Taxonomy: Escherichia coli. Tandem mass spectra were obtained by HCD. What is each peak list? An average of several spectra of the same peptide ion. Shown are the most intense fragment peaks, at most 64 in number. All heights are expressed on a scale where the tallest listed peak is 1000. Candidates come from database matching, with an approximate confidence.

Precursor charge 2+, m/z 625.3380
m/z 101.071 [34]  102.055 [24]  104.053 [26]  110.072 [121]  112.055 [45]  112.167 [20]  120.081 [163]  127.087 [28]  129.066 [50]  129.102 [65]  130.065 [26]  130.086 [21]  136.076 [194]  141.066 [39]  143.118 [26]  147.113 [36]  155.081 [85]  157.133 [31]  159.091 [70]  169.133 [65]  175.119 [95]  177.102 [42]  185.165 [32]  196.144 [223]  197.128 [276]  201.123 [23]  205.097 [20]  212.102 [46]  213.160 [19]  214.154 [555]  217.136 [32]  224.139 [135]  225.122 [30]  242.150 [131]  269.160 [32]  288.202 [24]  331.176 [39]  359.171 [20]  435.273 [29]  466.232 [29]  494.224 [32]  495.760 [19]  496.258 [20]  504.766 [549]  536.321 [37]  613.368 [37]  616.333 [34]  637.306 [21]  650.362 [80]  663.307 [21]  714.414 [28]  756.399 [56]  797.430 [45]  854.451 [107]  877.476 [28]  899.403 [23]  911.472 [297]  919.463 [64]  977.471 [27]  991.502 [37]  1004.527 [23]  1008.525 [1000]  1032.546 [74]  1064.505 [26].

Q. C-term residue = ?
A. Arginine (R).

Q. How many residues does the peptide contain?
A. It has 11 residues.

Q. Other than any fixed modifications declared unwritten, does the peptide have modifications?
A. None to report.

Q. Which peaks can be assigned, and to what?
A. 175.119: y1 +R, 288.202: y2 +L, 435.273: y3 +F, 536.321: y4 +T, 650.362: y5 +N, 797.430: y6 +F, 854.451: y7 +G, 911.472: y8 +G, 1008.525: y9 +P, 504.766: y9^2, 242.150: b2 +QL, 991.502: y9-17, 495.760: y9-18^2, 496.258: y9-17^2, 224.139: b2-18, 225.122: b2-17, 101.071: a1, 214.154: a2, 616.333: p-18^2, 127.087: internal-PG-28, 155.081: internal-PG, 177.102: internal-GF-28, 205.097: internal-GF, 212.102: internal-PGG, 359.171: internal-PGGF, 120.081: F immonium

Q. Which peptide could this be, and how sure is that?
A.
#1 QLPGGFNTFLR, confident, 99%

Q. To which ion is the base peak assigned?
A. The annotation at m/z 1008.525 is y9, which stands for the last 9 residues (PGGFNTFLR), charge 1+.

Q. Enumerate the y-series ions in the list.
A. y1, y2, y3, y4, y5, y6, y7, y8 and y9.

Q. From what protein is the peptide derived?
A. Crotonobetainyl-CoA reductase (caiA, P60584), residues 89 to 99.

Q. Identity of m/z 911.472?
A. m/z 911.472 represents y8, namely the last 8 residues (GGFNTFLR), charge 1+.